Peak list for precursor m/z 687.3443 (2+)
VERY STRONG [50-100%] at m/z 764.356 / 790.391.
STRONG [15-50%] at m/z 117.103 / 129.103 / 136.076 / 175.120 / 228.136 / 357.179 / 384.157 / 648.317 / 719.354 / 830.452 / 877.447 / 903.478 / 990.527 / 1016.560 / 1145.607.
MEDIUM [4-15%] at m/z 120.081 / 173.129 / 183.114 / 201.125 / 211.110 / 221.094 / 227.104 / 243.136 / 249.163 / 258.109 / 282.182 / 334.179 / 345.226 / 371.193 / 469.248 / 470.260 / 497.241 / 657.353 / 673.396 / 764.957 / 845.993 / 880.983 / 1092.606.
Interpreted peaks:
* 764.356 = y6
* 136.076 = immonium Y
* 877.447 = y7
* 384.157 = b3
* 175.120 = y1
* 990.527 = y8
* 469.248 = a4
* 497.241 = b4
* 334.179 = internal-GYI
* 221.094 = b2
Candidate: YGYIIPEYAER
Reliability: 0.99
Chemical formula: C65H92N14O19 | Mass error: +5.6 ppm | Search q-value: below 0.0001 | Protein match: Mannose-1-phosphate guanylyltransferase (DEACI_0186, A0A8S0X2X1) | Order taken from the database: Y1-G2, P6-E10
Probably mixed in: VQELLAAGMDVAR (2+, m/z 686.87): b2 228.136, y3 345.226, b3 357.179, b4 470.260, y6 648.317, y7 719.354, y8 790.391, y9 903.478, y10 1016.560, y11 1145.607

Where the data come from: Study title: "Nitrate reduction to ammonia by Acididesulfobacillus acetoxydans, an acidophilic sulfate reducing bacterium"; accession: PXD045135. The sample comes from Acididesulfobacillus acetoxydans. Conditions of this sample: strain: DSM 29876; material: cells; medium: anoxic basal medium with glycerol and yeast extract; time: mid-exponential phase; treatment: sulfate as electron acceptor (20 mM sulfate). Enzymatic digestion was performed using trypsin. Fragmentation was carried out by HCD, with Orbitrap Exploris 480 as the instrument.